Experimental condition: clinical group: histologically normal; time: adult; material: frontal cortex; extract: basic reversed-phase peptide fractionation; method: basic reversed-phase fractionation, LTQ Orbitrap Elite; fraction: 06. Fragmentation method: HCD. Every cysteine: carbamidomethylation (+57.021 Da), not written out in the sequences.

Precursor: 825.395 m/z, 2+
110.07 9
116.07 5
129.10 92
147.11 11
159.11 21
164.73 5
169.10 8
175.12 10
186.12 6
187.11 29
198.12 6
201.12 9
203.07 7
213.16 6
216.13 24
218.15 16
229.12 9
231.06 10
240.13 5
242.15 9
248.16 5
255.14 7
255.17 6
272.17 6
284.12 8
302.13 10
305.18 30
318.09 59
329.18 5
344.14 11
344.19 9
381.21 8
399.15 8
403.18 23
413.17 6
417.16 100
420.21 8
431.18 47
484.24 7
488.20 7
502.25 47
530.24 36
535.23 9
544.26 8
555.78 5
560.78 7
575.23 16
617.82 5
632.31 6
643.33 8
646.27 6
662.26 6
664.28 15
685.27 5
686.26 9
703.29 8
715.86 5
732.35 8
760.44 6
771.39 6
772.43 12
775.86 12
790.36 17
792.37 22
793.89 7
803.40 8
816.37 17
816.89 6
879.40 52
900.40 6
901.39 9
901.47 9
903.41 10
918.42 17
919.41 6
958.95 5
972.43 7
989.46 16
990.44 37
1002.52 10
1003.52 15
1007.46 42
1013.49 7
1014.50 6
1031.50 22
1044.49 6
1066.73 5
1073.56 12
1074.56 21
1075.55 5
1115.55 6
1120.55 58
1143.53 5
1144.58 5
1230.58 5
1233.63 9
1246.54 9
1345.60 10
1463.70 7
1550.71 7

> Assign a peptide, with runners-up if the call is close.
VSN(deam)DIIQSKEDDSKA (prob. 99%)

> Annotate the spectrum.
218.15 y2 +KA, 305.18 y3 +S, 420.21 y4 +D, 535.23 y5 +D, 664.28 y6 +E, 792.37 y7 +K, 879.40 y8 +S, 1007.46 y9 +Q, 1120.55 y10 +I, 560.78 y10 2+, 1233.63 y11 +I, 732.35 y13 2+ +N(deam)D, 1550.71 y14 +S, 775.86 y14 2+, 187.11 b2 +VS, 302.13 b3 +N(deam), 417.16 b4 +D, 530.24 b5 +I, 643.33 b6 +I, 771.39 b7 +Q, 1115.55 b10 +SKE, 1230.58 b11 +D, 1345.60 b12 +D, 201.12 y2-NH3, 403.18 y4-NH3, 646.27 y6-H2O, 989.46 y9-H2O, 990.44 y9-NH3, 169.10 b2-H2O, 284.12 b3-H2O, 399.15 b4-H2O, 159.11 a2, 502.25 a5, 816.89 p-NH3 2+, 198.12 int(SK-H2O), 203.07 int(SN(deam)), 216.13 int(SK), 229.12 int(DI), 231.06 int(N(deam)D), 242.15 int(IQ), 318.09 int(SN(deam)D), 329.18 int(IQS), 344.14 int(N(deam)DI), 344.19 int(QSK), 431.18 int(SN(deam)DI), 488.20 int(KEDD)